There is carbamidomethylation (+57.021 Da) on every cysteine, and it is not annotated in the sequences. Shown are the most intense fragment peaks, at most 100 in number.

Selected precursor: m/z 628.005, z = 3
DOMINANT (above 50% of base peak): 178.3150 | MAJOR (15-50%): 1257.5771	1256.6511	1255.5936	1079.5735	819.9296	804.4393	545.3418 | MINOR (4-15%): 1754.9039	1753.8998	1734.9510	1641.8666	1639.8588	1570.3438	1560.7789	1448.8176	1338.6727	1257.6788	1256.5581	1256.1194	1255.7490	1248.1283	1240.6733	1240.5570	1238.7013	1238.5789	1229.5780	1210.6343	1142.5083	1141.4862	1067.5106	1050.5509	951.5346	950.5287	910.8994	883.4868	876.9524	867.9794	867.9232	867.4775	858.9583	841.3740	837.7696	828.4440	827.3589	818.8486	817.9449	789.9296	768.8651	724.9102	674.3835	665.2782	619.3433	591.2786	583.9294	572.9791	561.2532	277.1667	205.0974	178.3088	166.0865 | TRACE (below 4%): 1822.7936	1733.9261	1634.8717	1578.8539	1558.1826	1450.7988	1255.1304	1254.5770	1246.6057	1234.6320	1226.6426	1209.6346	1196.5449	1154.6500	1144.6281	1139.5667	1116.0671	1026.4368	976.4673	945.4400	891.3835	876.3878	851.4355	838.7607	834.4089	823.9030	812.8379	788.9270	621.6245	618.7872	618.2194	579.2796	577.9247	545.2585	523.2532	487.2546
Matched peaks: 166.0865 y1 +F; 579.2796 y5; 804.4393 z7; 1209.6346 z10 +IYE; 1338.6727 z11 +E; 819.9296 z14(2+) +TAK; 876.9524 z15(2+) +N; 858.9583 b15(2+); 545.3418 c5; 674.3835 c6 +E; 950.5287 c8 +IY; 1079.5735 c9 +E; 1448.8176 c12 +KIQ; 724.9102 c12(2+); 1634.8717 c14 +EG; 817.9449 c14(2+); 867.4775 c15(2+) +V; 1210.6343 z10+H; 1639.8588 z14+H; 1753.8998 z15+H; 867.9794 c15(2+) M+1; 1754.9039 z15+H M+1
Candidate: INTAKEIYEKIQEGVF (0.99)
Mods: none
Chemical formula: C86H136N20O27
Calculated monoisotopic mass: 1880.9884 Da
From protein: Ras-related protein Rab-2A (RAB2A, P61019)
Observed mass: 1880.993 Da
Order taken from the database: T3-K5, I7-Y8, K10-I11, E13-G14

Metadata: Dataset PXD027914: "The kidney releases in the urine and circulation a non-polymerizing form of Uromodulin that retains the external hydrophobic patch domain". Sample from Homo sapiens. Conditions of this sample: method: Orbitrap Fusion Lumos, chymotrypsin digest, EThcD. Digestion enzyme: chymotrypsin. Fragmentation type: EThcD.